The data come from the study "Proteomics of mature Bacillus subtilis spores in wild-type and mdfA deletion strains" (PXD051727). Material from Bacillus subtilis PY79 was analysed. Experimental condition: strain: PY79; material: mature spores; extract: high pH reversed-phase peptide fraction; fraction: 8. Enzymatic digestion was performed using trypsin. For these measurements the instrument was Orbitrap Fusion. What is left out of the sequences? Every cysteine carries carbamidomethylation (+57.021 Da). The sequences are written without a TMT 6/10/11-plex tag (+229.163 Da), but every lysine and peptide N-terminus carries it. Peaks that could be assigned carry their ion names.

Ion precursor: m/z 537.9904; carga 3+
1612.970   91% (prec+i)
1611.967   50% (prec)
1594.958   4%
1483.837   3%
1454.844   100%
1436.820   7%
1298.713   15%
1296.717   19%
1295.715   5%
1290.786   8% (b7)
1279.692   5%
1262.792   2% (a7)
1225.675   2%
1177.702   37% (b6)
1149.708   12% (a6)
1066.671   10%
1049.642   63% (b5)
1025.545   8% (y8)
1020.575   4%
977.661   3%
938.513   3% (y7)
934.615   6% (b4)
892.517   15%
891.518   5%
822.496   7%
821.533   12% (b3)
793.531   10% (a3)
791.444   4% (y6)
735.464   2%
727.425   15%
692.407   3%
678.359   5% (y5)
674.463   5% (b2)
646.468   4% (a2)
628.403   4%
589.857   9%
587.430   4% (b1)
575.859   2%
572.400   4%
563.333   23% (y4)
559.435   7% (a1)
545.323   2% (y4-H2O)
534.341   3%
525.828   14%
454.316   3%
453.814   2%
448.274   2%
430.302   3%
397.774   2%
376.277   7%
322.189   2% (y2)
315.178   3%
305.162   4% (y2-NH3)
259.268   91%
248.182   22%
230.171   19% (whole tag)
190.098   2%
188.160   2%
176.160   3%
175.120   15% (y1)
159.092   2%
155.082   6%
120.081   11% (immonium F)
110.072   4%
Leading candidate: KSFLDQLFR
Assignment confidence: very high, 99%
Modified residues: only the fixed ones
Bond coverage: 8 of 8
From protein: Glutathione/L-cysteine transport system ATP-binding/permease protein CydC (cydC, P94366)
Species: Bacillus subtilis
Measured neutral mass: 1610.949 Da
Order not shown by the fragments: none